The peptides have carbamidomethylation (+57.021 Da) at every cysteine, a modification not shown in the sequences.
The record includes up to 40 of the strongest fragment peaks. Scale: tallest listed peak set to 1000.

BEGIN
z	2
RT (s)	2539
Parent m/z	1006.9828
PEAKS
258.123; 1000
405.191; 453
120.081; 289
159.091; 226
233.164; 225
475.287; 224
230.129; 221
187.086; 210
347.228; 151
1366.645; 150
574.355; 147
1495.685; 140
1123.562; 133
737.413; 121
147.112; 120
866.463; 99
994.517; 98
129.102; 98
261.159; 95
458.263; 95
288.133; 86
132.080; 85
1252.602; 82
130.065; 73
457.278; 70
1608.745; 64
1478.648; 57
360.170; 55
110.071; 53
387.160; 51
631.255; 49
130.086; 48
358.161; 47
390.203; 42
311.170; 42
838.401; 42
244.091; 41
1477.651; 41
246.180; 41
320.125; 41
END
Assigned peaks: 147.112 y1 +K, 246.180 y2 +V, 347.228 y3 +T, 475.287 y4 +Q, 574.355 y5 +V, 737.413 y6 +Y, 866.463 y7 +E, 994.517 y8 +Q, 1123.562 y9 +E, 1252.602 y10 +E, 1366.645 y11 +N, 1495.685 y12 +E, 258.123 b2 +AW, 405.191 b3 +F, 129.102 y1-H2O, 130.086 y1-NH3, 457.278 y4-H2O, 458.263 y4-NH3, 1478.648 y12-NH3, 230.129 a2, 233.164 internal FI-CO, 244.091 internal EN, 261.159 internal FI, 390.203 internal FIE, 120.081 F immonium, 159.091 W immonium
Possible sequences:
- AWFIENEEQEYVQTVK	99%
Error: -0.8 ppm
Intensity explained: 83%
Source protein: Annexin A1 (ANXA1, P04083)
Organism: Homo sapiens
Measured neutral mass: 2011.951 Da
Order taken from the database: A1-W2

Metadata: Origin (species): Homo sapiens. Conditions of this sample: run type: fraction series; strain: HCCLM3; material: cells; health: hepatocellular carcinoma; method: Q Exactive, data-dependent LC-MS/MS. Tandem mass spectra were obtained by HCD.